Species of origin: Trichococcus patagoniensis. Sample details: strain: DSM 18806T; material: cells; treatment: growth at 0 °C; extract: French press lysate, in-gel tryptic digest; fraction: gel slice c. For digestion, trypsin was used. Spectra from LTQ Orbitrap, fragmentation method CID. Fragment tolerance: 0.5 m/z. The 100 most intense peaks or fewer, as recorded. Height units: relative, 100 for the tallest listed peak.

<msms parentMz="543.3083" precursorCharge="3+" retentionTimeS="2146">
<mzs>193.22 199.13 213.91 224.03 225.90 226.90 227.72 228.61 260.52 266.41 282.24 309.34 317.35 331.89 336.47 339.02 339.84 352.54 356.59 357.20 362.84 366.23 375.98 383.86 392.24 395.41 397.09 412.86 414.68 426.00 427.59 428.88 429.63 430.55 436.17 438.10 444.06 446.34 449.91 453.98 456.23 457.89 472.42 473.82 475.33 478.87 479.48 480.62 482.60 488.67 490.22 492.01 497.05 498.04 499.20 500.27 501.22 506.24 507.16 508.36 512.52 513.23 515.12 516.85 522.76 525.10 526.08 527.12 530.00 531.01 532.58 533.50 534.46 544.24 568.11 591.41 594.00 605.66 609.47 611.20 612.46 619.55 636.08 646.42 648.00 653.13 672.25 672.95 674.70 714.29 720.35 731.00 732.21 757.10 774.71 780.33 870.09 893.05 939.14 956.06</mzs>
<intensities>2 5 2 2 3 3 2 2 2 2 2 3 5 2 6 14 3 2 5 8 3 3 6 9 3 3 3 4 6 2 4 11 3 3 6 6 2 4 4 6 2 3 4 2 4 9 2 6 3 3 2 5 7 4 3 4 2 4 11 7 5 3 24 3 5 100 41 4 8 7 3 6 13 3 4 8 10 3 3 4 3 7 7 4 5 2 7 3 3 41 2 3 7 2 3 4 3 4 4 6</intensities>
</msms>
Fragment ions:
646.42	y6
478.87	y9(2+) +PNV
714.29	y13(2+)
Proposed peptide: TVFVPQPNVDSAILK
Posterior probability: 0.85
Alternatives: -
Mods: none | Formula: C75H122N18O22 | Mass error: +3.0 ppm | Matched intensity: 8% | Cleavages seen: 3 of 14 | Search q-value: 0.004 | Precursor neutral mass: 1626.903 Da | Order not fixed by the main ion series: T1-V2, F3-Q6, P7-V9, D10-K15